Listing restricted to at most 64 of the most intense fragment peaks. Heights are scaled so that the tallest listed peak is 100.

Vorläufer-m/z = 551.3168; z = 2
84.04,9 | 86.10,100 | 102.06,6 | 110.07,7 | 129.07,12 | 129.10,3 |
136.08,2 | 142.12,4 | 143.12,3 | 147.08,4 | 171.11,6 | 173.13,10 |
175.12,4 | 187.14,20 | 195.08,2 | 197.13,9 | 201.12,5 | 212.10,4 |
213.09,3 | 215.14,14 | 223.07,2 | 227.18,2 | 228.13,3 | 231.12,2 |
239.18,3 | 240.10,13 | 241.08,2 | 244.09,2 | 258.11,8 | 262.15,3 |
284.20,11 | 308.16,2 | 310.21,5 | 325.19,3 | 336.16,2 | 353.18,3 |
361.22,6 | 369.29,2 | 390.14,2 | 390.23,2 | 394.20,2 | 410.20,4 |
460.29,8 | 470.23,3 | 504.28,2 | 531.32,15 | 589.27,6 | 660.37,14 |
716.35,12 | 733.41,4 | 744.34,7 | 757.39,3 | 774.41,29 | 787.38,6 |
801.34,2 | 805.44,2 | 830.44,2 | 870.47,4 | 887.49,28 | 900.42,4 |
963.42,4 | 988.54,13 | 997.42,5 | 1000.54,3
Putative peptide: ITLNEAVVSR [99%]
Modifications: none | Mass error: +0.1 ppm | Intensity explained: 62% | Backbone bonds with an ion: 9 of 9 | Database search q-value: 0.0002 | Protein: ABC efflux transporter, FtsX-domain permease protein (NVIE_028560, A0A060HPR4) | Position in protein: 85-94 | Species: Nitrososphaera viennensis
Annotated peaks:
175.12: y1
262.15: y2
361.22: y3
460.29: y4
531.32: y5
660.37: y6
774.41: y7
887.49: y8
988.54: y9
215.14: b2
757.39: y7-NH3
870.47: y8-NH3
197.13: b2-H2O
310.21: b3-H2O
187.14: a2
143.12: int. AV-CO
171.11: int. AV
228.13: int. LN
244.09: int. NE
84.04: Imm-E-H2O
86.10: Imm-L/I
102.06: Imm-E

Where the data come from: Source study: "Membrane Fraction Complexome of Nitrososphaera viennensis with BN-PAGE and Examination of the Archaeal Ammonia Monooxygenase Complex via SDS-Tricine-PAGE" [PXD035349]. Species: Nitrososphaera viennensis EN76. Conditions of this sample: strain: EN76; material: membrane fraction; medium: freshwater medium with ammonium chloride and pyruvate; setting: continuous bioreactor culture; extract: n-dodecyl-beta-D-maltoside solubilised membrane proteins, gel bands. Peptides were produced with trypsin as the protease. The peptides were measured on Q Exactive HF. Fragment peaks have been charge-reduced to 1+ wherever their charge could be determined.